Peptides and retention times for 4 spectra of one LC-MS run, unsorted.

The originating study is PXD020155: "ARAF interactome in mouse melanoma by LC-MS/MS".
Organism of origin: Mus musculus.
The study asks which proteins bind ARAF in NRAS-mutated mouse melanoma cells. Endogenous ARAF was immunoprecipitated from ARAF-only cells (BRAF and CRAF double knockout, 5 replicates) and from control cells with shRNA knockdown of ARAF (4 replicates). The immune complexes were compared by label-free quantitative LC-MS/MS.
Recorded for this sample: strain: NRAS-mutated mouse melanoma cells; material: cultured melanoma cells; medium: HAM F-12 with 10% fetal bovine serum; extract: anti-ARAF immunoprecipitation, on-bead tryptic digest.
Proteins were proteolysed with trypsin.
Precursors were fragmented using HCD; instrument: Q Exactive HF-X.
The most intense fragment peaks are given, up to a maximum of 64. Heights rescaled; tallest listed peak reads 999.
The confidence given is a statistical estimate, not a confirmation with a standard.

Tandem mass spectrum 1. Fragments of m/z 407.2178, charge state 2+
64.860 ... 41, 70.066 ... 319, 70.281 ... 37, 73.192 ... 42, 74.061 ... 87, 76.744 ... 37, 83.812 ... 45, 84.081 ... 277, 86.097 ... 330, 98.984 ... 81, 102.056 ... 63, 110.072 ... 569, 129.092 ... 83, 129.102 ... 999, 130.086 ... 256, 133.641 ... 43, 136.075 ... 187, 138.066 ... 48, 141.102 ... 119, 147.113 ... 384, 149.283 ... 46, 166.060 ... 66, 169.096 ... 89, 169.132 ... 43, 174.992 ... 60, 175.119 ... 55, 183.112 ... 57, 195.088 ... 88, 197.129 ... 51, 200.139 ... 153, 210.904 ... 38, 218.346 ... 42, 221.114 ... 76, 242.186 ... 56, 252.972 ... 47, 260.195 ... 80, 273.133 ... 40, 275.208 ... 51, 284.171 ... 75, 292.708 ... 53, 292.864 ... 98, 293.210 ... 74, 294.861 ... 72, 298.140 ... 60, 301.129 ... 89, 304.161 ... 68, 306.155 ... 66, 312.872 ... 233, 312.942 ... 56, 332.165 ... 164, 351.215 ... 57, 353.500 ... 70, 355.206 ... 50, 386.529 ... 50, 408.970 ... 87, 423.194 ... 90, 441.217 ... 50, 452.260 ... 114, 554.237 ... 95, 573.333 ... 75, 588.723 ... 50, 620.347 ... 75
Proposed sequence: HGVEMLK 0.90
Matched peaks:
147.113,y1
260.195,y2
195.088,b2
423.194,b4
554.237,b5
129.102,y1-H2O
130.086,y1-NH3
242.186,y2-H2O
84.081,K-NH3 immonium
86.097,L/I immonium
102.056,E immonium
110.072,H immonium
Eluted at 23.4 min

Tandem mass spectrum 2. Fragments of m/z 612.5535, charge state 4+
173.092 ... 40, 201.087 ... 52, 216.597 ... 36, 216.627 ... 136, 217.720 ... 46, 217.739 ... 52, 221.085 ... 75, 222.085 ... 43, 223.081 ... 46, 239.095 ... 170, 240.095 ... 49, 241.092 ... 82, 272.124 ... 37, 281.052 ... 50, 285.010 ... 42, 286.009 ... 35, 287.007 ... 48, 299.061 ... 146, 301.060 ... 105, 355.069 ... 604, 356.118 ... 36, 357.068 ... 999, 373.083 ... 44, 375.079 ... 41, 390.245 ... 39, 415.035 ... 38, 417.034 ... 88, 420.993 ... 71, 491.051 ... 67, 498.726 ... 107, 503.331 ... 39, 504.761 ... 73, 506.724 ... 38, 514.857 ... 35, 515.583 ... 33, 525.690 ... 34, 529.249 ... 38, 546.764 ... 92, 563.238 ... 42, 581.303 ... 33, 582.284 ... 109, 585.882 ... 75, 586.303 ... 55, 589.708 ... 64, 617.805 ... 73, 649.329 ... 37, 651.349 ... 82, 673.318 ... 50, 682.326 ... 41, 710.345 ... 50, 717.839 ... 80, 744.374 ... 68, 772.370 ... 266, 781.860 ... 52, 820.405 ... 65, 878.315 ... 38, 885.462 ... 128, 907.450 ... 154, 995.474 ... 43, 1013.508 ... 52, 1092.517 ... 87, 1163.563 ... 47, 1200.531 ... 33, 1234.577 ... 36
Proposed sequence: SRTPGSWLQAEAAGQSSDDIKSR 0.99
Matched peaks:
390.245,y3
503.331,y4
820.405,y7
907.450,y8
1092.517,y10
546.764,y10++
1163.563,y11
582.284,y11++
617.805,y12++
682.326,y13++
717.839,y14++
781.860,y15++
586.303,b6
772.370,b7
885.462,b8
1013.508,b9
673.318,y13-H2O++
744.374,a7
272.124,int. AEA
Eluted at 45.2 min

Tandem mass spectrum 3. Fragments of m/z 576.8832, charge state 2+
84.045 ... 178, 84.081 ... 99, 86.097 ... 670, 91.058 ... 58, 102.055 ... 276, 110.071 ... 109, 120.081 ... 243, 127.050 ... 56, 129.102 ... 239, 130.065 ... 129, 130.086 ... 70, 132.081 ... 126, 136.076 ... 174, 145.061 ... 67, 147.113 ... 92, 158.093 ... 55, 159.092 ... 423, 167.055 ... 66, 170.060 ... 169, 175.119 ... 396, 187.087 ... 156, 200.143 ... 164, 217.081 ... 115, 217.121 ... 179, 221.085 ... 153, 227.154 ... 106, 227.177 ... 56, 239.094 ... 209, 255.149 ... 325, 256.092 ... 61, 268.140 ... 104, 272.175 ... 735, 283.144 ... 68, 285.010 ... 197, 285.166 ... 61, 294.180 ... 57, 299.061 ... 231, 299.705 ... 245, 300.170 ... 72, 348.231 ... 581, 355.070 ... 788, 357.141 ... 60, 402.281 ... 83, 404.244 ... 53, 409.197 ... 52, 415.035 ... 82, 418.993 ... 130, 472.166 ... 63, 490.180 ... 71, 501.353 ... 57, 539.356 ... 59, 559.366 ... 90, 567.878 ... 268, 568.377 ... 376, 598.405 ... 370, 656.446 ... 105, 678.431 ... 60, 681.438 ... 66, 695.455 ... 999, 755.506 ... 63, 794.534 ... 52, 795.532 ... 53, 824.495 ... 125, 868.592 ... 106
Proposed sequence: QRLVALLLAR 0.99
Matched peaks:
175.119,y1
656.446,y6
755.506,y7
868.592,y8
285.166,b2
681.438,b6
794.534,b7
158.093,y1-NH3
268.140,b2-NH3
567.878,prec-H2O++
568.377,prec-NH3++
84.045,Q-NH3 immonium
86.097,L/I immonium
795.532,b7 13C
Further peaks fit a co-eluting peptide: WIGSETDLEPPVVKR, charge 3, m/z 575.98; its peaks: b2 300.170, y3 402.281, y4 501.353, y5 598.405, y6 695.455, y7 824.495
Eluted at 58.7 min

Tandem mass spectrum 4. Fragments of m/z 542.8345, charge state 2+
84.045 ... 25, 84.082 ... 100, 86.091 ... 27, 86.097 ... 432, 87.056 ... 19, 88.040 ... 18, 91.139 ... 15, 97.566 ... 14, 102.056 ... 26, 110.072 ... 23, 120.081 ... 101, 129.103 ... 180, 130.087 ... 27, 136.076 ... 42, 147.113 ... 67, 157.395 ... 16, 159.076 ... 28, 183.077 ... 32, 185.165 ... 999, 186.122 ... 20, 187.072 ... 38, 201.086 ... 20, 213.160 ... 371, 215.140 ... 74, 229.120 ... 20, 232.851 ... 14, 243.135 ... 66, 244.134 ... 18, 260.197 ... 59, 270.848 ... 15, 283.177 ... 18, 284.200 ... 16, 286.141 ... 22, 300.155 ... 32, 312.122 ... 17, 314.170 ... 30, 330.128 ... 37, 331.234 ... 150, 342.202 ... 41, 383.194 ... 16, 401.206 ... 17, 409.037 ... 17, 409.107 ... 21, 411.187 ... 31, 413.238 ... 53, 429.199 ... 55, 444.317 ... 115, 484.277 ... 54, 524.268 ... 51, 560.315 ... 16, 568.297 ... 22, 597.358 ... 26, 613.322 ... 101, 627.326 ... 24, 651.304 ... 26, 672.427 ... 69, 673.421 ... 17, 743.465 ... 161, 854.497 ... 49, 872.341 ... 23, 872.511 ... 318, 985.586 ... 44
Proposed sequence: VLEAEVLALK 0.99
Matched peaks:
147.113,y1
260.197,y2
331.234,y3
444.317,y4
672.427,y6
743.465,y7
872.511,y8
985.586,y9
213.160,b2
342.202,b3
413.238,b4
129.103,y1-H2O
130.087,y1-NH3
854.497,y8-H2O
524.268,b5-H2O
185.165,a2
183.077,int. EA-H2O
201.086,int. EA
215.140,int. LE-CO
229.120,int. EV
243.135,int. LE
300.155,int. AEV
314.170,int. LEA
330.128,int. EAE
429.199,int. EAEV
84.045,E-H2O immonium
84.082,K-NH3 immonium
86.097,L/I immonium
102.056,E immonium
Eluted at 64.7 min